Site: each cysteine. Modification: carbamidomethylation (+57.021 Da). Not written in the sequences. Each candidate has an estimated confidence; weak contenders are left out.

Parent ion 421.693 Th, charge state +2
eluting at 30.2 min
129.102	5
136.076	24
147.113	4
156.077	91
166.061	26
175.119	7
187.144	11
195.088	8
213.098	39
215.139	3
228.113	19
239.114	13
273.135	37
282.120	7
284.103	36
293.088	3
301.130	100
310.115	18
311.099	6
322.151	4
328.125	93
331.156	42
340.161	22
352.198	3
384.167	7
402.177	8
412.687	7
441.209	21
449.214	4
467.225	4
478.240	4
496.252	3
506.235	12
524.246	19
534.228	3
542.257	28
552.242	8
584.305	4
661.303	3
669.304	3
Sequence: YHTIN(+0.98)GH
P(correct): 0.99
Modified residues: deamidation on N5 | Formula: C37H51N11O12 | Order not fixed by the main ion series: none
Annotated peaks: {"imm. Y": 136.076, "y1": 156.077, "internal TI-CO": 187.144, "y2-H2O": 195.088, "y2": 213.098, "internal TI": 215.139, "internal HT": 239.114, "a2": 273.135, "b2": 301.130, "y3-H2O": 310.115, "y3-NH3": 311.099, "y3": 328.125, "y6-H2O^2": 331.156, "y6^2": 340.161, "internal HTI": 352.198, "b3-H2O": 384.167, "b3": 402.177, "precursor-H2O^2": 412.687, "y4": 441.209, "internal HTIN(+0.98)": 467.225, "y5-H2O": 524.246, "y5": 542.257, "y6-H2O": 661.303, "b6-H2O": 669.304}

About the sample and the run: The sample under study is from Homo sapiens. Sample conditions: clinical group: histologically normal; time: fetal; material: brain; extract: basic reversed-phase peptide fractionation; method: basic reversed-phase fractionation, LTQ Orbitrap Elite; fraction: 02. Fragment ions were generated by HCD.